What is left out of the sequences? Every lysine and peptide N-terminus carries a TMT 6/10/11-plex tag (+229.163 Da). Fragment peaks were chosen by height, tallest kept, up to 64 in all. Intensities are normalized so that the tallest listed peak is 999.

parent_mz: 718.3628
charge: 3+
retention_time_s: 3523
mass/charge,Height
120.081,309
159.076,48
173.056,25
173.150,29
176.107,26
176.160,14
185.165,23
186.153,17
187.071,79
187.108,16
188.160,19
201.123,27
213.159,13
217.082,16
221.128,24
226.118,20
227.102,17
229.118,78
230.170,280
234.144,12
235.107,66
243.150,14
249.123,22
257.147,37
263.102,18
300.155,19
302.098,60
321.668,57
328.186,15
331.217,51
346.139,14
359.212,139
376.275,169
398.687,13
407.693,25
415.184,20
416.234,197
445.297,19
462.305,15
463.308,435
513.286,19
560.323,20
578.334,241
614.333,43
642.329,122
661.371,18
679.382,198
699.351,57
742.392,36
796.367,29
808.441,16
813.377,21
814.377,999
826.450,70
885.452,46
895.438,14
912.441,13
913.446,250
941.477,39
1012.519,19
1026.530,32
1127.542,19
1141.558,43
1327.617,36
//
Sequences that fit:
#1 EGPEGDVIDADFTDSK (99%)
Mods: only the fixed ones | Molecular formula: C87[13C]8H147N19[15N]2O35 | Theoretical neutral mass: 2152.0578 Da | Mass error: +4.1 ppm | Backbone bonds with an ion: 15 of 15 | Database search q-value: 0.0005 | Order taken from the database: none
Fragment ions:
immonium F 120.081
internal-EG-28 159.076
internal-GD 173.056
internal-VI-28 185.165
internal-EG 187.071
internal-ID-28 201.123
internal-VI 213.159
internal-TD 217.082
internal-FT-28 221.128
internal-PE 227.102
internal-ID 229.118
intact tag 230.170
internal-DF-28 235.107
internal-FT 249.123
internal-DF 263.102
internal-IDA 300.155
internal-EGD 302.098
internal-DVI 328.186
a1 331.217
b1 359.212
y1 376.275
internal-IDAD 415.184
b2 416.234
y2-18 445.297
y2 463.308
b3 513.286
y3-18 560.323
y3 578.334
a4 614.333
b4 642.329
y4-18 661.371
y4 679.382
b5 699.351
b6-18 796.367
y5-18 808.441
b6 814.377
y5 826.450
a7 885.452
b7-18 895.438
b7 913.446
y6 941.477
y7 1012.519
b8 1026.530
y8 1127.542
b9 1141.558
b11 1327.617

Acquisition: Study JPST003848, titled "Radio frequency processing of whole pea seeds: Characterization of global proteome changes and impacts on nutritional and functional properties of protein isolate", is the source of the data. Sample from Lathyrus oleraceus subsp. oleraceus. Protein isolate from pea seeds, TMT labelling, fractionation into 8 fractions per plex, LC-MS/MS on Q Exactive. Recorded for this sample: material: seed protein isolate. Enzyme used for proteolysis: trypsin. Acquired on Q Exactive with HCD.